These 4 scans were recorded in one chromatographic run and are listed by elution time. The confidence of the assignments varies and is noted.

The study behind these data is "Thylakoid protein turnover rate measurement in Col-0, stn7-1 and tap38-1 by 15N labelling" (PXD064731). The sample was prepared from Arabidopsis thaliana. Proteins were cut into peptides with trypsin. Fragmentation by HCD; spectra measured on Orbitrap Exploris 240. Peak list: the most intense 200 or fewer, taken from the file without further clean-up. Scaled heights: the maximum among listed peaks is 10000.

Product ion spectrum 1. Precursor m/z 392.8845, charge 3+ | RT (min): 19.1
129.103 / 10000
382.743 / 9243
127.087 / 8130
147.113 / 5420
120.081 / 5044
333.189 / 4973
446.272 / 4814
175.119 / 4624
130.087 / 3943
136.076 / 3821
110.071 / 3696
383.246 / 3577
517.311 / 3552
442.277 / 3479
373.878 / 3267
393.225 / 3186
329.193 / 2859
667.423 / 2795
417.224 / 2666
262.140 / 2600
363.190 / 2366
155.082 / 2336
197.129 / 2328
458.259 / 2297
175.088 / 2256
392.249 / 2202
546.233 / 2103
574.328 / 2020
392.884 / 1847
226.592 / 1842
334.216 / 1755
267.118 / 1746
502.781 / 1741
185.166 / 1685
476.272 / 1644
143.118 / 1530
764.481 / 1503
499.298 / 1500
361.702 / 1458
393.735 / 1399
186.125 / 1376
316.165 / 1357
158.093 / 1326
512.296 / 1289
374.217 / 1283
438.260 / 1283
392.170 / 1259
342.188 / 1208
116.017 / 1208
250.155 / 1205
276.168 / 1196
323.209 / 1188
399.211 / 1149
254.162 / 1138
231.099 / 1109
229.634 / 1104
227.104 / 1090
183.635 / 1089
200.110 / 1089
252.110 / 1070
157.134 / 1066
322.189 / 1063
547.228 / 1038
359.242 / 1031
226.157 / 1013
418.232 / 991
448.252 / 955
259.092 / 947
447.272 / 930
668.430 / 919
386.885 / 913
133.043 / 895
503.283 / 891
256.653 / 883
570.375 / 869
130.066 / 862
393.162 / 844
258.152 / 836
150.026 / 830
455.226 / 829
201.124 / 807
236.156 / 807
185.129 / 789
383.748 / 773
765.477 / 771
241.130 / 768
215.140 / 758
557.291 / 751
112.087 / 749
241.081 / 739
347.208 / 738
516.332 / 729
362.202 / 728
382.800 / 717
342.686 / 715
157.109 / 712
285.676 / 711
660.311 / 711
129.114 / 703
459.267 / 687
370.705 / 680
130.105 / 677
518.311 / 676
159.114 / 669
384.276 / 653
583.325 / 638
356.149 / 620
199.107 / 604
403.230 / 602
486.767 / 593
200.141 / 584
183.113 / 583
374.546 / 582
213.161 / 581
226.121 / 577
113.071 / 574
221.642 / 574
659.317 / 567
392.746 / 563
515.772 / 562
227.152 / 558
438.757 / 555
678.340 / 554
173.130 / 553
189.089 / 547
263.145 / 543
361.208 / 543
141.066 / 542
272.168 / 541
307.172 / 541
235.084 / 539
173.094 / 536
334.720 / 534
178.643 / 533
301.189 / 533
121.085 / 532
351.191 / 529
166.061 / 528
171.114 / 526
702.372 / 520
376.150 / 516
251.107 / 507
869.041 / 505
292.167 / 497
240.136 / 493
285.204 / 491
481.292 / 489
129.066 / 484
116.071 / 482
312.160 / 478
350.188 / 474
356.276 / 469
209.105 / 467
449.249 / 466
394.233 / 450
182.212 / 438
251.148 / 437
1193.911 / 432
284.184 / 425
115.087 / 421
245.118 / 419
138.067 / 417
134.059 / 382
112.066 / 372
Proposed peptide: RKVDW[+15.9949]LTDK
P(correct): 90%
Peak labels: 147.113: y1, 262.140: y2, 363.190: y3, 476.272: y4, 678.340: y5, 285.204: b2, 384.276: b3, 499.298: b4, 250.155: b4++, 351.191: b5++, 458.259: b7++, 515.772: b8++, 129.103: y1-H2O, 130.087: y1-NH3, 245.118: y2-NH3, 173.094: y3-H2O++, 229.634: y4-H2O++, 183.635: b3-H2O++, 481.292: b4-H2O, 342.188: b5-H2O++, 399.211: b6-NH3++, 449.249: b7-H2O++, 129.114: a1, 356.276: a3, 386.885: precursor-H2O+++, 392.884: precursor+++, 112.087: imm R-NH3, 263.145: y2 iso1

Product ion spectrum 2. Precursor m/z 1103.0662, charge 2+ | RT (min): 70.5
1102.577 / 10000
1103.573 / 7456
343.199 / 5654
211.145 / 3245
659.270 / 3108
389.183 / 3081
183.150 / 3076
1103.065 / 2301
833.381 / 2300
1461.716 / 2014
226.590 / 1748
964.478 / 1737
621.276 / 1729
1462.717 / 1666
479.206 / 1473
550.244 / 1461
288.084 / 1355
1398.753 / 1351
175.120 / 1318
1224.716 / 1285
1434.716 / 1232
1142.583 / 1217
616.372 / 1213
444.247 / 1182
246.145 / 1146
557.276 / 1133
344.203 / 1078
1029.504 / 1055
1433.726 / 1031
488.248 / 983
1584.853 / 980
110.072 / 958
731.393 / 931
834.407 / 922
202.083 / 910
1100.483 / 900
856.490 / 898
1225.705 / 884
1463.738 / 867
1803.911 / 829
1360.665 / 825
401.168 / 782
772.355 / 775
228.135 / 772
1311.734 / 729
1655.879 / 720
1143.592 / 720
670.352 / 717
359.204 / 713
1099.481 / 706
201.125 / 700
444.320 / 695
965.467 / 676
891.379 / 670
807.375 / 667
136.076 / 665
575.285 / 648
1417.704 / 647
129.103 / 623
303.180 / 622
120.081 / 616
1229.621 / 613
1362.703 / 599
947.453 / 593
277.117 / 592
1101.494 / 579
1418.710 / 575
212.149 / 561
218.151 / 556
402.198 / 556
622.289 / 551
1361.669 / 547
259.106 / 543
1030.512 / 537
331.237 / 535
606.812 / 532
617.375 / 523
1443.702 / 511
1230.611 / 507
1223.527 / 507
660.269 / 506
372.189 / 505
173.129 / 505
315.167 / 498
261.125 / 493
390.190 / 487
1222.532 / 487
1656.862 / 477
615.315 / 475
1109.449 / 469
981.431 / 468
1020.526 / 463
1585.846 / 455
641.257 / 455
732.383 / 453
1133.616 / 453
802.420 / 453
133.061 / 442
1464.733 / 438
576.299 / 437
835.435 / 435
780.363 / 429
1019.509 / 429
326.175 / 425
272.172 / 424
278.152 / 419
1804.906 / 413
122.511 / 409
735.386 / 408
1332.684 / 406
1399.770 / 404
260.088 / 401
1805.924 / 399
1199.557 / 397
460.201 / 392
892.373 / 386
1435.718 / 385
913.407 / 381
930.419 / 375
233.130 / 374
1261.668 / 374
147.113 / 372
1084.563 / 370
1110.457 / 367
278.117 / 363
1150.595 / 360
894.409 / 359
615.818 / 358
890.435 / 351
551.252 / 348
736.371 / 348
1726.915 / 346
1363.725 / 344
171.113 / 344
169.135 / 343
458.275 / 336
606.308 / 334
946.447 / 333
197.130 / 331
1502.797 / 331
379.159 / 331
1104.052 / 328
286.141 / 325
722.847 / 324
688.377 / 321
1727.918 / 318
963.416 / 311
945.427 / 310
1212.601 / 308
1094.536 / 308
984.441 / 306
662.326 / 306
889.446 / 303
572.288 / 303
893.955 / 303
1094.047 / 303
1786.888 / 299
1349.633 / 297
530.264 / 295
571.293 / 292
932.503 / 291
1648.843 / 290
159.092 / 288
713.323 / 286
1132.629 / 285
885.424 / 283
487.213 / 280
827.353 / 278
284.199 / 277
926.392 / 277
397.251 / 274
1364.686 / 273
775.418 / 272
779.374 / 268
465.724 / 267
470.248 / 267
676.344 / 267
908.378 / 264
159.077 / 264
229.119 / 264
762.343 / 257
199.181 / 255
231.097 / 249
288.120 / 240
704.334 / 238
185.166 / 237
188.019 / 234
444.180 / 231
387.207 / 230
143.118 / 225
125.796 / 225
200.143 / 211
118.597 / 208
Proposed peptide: C[+39.9949]VVHAAWSSPTGLPAATIIDR
P(correct): 35%
Close rivals: something else, 65%
Peak labels: 175.120: y1, 856.490: y8, 1224.716: y12, 1311.734: y13, 1398.753: y14, 1584.853: y15, 1655.879: y16, 1726.915: y17, 932.503: y18++, 479.206: b4, 550.244: b5, 621.276: b6, 807.375: b7, 894.409: b8, 981.431: b9, 1349.633: b13, 963.416: b9-H2O, 1094.047: precursor-H2O++, 1103.065: precursor++, 110.072: imm H, 159.092: imm W, 551.252: b5 iso1, 1585.846: y15 iso1, 1727.918: y17 iso1

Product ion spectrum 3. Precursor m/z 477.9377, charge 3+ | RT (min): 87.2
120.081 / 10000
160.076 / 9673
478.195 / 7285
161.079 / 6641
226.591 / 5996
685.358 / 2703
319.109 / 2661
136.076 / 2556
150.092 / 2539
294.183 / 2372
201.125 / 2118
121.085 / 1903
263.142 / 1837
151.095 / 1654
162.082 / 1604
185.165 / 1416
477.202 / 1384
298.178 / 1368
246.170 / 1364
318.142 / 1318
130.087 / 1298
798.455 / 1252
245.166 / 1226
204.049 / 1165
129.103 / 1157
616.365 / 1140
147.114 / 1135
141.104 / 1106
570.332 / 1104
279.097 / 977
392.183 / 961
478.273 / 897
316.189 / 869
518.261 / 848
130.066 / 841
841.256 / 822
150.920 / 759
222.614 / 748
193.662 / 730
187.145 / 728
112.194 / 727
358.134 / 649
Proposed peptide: TTLVFALDYLFK via the M+1 peak
P(correct): 99%
Peak labels: 147.114: y1, 294.183: y2, 570.332: y4, 685.358: y5, 316.189: b3, 129.103: y1-H2O, 130.087: y1-NH3, 298.178: b3-H2O, 392.183: LDY internal, 120.081: imm F, 136.076: imm Y, 121.085: imm F iso1

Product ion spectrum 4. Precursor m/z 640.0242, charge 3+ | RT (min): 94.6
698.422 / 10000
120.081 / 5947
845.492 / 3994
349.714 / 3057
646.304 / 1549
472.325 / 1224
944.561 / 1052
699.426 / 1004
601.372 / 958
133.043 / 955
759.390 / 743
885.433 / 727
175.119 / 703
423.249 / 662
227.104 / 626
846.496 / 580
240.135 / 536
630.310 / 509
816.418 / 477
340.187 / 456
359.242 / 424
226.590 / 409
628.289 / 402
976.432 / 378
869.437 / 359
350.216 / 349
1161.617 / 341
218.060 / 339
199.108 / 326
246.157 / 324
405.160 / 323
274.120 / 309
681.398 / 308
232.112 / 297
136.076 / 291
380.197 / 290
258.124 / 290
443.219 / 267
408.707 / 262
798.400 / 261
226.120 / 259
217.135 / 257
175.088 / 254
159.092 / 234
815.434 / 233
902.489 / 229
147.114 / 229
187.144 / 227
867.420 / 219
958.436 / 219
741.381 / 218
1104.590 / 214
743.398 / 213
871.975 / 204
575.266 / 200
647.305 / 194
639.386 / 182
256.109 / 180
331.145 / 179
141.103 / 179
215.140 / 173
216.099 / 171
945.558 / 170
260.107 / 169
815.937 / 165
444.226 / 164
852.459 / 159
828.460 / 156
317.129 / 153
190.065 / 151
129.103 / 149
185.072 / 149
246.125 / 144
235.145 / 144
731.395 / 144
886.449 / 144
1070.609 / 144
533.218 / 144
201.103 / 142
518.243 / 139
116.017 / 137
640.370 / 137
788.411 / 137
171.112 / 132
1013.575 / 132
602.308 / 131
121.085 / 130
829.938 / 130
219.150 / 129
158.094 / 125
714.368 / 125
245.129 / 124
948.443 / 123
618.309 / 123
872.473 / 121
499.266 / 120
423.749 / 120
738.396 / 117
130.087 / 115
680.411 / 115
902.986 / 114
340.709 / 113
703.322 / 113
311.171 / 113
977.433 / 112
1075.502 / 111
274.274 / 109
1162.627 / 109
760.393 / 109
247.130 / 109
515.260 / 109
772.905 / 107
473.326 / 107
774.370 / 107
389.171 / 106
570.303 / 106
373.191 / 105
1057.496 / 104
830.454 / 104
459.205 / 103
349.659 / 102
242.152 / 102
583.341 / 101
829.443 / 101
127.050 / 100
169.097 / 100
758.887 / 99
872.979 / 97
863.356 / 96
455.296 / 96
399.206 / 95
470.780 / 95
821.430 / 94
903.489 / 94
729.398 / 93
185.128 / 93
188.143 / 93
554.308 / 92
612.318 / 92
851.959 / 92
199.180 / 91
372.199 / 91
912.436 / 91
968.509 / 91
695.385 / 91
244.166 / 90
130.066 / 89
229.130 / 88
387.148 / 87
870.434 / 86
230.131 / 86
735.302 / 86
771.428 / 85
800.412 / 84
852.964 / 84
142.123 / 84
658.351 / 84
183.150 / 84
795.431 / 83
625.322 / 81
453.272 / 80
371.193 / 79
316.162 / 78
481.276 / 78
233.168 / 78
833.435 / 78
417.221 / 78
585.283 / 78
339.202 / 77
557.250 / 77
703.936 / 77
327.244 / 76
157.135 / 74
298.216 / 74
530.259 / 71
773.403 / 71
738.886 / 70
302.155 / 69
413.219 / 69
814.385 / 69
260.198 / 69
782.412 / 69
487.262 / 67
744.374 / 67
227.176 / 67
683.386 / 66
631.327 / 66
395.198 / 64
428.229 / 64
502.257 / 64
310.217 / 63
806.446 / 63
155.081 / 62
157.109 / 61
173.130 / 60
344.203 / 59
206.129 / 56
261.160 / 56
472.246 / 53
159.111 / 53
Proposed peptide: ALGRAIDASIYSPELIAR via the M+2 peak
P(correct): 85%
Close rivals: something else, 15%
Peak labels: 175.119: y1, 246.157: y2, 359.242: y3, 472.325: y4, 601.372: y5, 698.422: y6, 349.714: y6++, 185.128: b2, 242.152: b3, 235.145: b5++, 658.351: b13++, 157.109: y1-H2O, 158.094: y1-NH3, 229.130: y2-NH3, 455.296: y4-NH3, 680.411: y6-H2O, 681.398: y6-NH3, 340.709: y6-H2O++, 829.443: y15-NH3++, 714.368: b14-NH3++, 157.135: a2, 298.216: LIA internal, 340.187: PEL internal, 371.193: AIDA internal, 453.272: PELI internal, 136.076: imm Y, 350.216: y6++ iso1, 473.326: y4 iso1, 699.426: y6 iso1, 829.938: y15-NH3++ iso1